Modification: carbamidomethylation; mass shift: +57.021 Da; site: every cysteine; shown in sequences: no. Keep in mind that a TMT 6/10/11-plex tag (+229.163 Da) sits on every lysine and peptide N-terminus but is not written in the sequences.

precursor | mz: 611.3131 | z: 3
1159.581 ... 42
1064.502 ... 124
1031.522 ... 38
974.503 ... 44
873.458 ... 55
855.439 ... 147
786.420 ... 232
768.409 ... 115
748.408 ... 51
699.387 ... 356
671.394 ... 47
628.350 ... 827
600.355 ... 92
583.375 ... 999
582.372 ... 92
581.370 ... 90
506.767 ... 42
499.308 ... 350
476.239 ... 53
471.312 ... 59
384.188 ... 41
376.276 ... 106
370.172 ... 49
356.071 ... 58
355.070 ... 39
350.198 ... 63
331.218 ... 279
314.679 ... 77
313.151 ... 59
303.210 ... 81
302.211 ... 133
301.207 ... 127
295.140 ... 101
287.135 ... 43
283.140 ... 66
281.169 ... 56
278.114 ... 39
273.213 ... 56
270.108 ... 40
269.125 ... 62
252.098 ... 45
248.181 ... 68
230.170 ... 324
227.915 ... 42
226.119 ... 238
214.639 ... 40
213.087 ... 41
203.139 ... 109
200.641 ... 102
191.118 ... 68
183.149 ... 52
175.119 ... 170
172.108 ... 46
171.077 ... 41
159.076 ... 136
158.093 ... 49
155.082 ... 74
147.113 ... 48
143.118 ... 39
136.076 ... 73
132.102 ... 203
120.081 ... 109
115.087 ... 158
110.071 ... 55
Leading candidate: TPAEASSTGQTGPQSAL
Match confidence: 0.99
Next best: -
Modified residues: only the fixed ones | Error: +0.7 ppm | Matched intensity: 48% | Backbone bonds with an ion: 11 of 16 | Taxon: Homo sapiens | Observed mass: 1830.917 Da | Order not shown by the fragments: P2-A3, T11-S15
Fragment matches:
1159.581 ... 42 b10
1064.502 ... 124 ?
1031.522 ... 38 b9
974.503 ... 44 b8
873.458 ... 55 b7
855.439 ... 147 b7-H2O
786.420 ... 232 b6
768.409 ... 115 b6-H2O
748.408 ... 51 ?
699.387 ... 356 b5
671.394 ... 47 a5
628.350 ... 827 b4
600.355 ... 92 a4
583.375 ... 999 ?
582.372 ... 92 ?
581.370 ... 90 ?
506.767 ... 42 ?
499.308 ... 350 b3
476.239 ... 53 ?
471.312 ... 59 a3
384.188 ... 41 internal QTGP
376.276 ... 106 ?
370.172 ... 49 internal GPQS
356.071 ... 58 ?
355.070 ... 39 ?
350.198 ... 63 ?
331.218 ... 279 b1
314.679 ... 77 ?
313.151 ... 59 internal PQS
303.210 ... 81 ?
302.211 ... 133 ?
301.207 ... 127 ?
295.140 ... 101 internal PQS-H2O
287.135 ... 43 internal TGQ
283.140 ... 66 internal GPQ
281.169 ... 56 ?
278.114 ... 39 ?
273.213 ... 56 ?
270.108 ... 40 ?
269.125 ... 62 internal TGQ-H2O
252.098 ... 45 ?
248.181 ... 68 ?
230.170 ... 324 cleaved tag
227.915 ... 42 ?
226.119 ... 238 ?
214.639 ... 40 ?
213.087 ... 41 ?
203.139 ... 109 y2
200.641 ... 102 ?
191.118 ... 68 ?
183.149 ... 52 ?
175.119 ... 170 ?
172.108 ... 46 ?
171.077 ... 41 ?
159.076 ... 136 ?
158.093 ... 49 ?
155.082 ... 74 ?
147.113 ... 48 ?
143.118 ... 39 ?
136.076 ... 73 ?
132.102 ... 203 y1
120.081 ... 109 ?
115.087 ... 158 ?
110.071 ... 55 ?

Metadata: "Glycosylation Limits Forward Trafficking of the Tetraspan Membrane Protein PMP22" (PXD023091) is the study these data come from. Organism: Homo sapiens. Conditions of this sample: strain: HEK293; material: cell lysate; treatment: anti-myc co-immunoprecipitation (PMP22 bait); extract: anti-myc immunoprecipitate; method: TMT 6-plex, MudPIT LC-MS/MS. Proteins were digested with trypsin. The fragmentation method was HCD.